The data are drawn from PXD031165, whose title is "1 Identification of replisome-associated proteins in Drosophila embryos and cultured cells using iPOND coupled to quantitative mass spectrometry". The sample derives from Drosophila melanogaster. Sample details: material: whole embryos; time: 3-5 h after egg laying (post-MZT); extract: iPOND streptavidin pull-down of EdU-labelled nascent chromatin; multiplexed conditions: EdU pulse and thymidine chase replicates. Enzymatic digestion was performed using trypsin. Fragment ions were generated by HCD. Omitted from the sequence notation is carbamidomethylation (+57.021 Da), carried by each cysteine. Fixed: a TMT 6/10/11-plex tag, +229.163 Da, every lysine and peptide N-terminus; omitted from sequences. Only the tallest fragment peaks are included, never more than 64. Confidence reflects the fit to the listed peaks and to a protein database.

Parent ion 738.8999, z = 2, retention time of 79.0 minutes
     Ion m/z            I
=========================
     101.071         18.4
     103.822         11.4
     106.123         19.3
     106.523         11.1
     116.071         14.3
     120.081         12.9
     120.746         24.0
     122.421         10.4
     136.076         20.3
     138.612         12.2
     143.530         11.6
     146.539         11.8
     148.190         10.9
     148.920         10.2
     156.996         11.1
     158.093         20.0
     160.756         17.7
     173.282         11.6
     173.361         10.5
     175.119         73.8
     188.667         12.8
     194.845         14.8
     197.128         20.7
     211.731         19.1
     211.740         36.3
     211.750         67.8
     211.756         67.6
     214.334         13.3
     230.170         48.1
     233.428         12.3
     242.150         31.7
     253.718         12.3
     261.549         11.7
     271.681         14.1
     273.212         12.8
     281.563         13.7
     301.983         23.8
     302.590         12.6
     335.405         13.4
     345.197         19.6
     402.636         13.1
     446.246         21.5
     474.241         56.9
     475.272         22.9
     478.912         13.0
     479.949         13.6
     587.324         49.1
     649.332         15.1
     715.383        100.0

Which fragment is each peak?
y_1 175.12
y_5 649.33
b_1 345.20
b_2 474.24
b_3 587.32
b_4 715.38
y_1-17 158.09
a_2 446.25
immonium Q 101.07
tag ion 230.17

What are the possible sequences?
DELQIITMER
Reliability: 99%

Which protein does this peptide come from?
Integrator complex subunit 1 (IntS1, Q9W1C5), residues 763 to 772.

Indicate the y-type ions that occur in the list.
y1 and y5.

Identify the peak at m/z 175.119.
For m/z 175.119, the assignment is y_1: the last residue (R), charge 1+.

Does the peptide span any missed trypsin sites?
No site was missed.